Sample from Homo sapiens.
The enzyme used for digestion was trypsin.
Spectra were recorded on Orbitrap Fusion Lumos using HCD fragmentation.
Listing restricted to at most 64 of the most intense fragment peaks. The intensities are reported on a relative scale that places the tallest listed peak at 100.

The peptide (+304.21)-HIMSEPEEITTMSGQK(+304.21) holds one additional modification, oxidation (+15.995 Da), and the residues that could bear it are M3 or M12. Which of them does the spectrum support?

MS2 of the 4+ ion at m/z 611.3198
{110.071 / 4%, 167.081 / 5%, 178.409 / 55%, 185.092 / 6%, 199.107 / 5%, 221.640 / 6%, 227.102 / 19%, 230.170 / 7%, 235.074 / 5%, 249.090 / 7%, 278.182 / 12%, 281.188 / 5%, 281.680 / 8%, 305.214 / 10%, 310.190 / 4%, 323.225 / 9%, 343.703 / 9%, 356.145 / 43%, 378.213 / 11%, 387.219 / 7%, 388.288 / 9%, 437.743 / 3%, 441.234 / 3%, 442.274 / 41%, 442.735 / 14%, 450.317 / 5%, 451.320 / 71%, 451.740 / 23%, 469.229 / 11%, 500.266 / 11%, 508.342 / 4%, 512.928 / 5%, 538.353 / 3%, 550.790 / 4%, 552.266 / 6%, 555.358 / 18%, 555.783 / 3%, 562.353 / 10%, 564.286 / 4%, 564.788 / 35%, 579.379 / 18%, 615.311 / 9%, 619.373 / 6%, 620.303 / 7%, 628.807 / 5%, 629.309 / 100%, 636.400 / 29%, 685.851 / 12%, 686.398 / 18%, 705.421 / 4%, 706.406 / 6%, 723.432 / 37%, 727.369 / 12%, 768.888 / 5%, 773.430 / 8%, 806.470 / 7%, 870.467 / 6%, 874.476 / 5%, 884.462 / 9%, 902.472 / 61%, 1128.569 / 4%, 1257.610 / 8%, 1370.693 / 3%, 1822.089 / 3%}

What is seen for b7^2+ at 564.788, b8^2+ at 629.309 and b5 at 902.472 fits M12 and does not fit M3. The modified site is M12, giving (+304.21)-HIMSEPEEITTM(+15.99)SGQK(+304.21).

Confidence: very high, 99%
Fragment assignments:
y1 +K(+304.21)	451.320
y2 +Q	579.379
y3 +G	636.400
y4 +S	723.432
y5 +M(+15.99)	870.467
b1 +(+304.21)-H	442.274
b1^2+	221.640
b2 +I	555.358
b2^2+	278.182
b3 +M	686.398
b3^2+	343.703
b4 +S	773.430
b4^2+	387.219
b5 +E	902.472
b5^2+	451.740
b6^2+ +P	500.266
b7 +E	1128.569
b7^2+	564.788
b8 +E	1257.610
b8^2+	629.309
b9 +I	1370.693
b9^2+	685.851
y2-NH3	562.353
y2-NH3^2+	281.680
y3-NH3	619.373
y3-NH3^2+	310.190
y4-H2O	705.421
y4-NH3	706.406
y5-CH4SO	806.470
b4-H2O^2+	378.213
b5-H2O	884.462
b5-H2O^2+	442.735
b7-H2O^2+	555.783
b8-H2O^2+	620.303
b10-H2O^2+	727.369
a5	874.476
int. EP-CO	199.107
int. EP	227.102
int. M(+15.99)S	235.074
int. TM(+15.99)	249.090
int. EPE	356.145
int. PEEI	469.229
immonium H	110.071
whole tag	305.214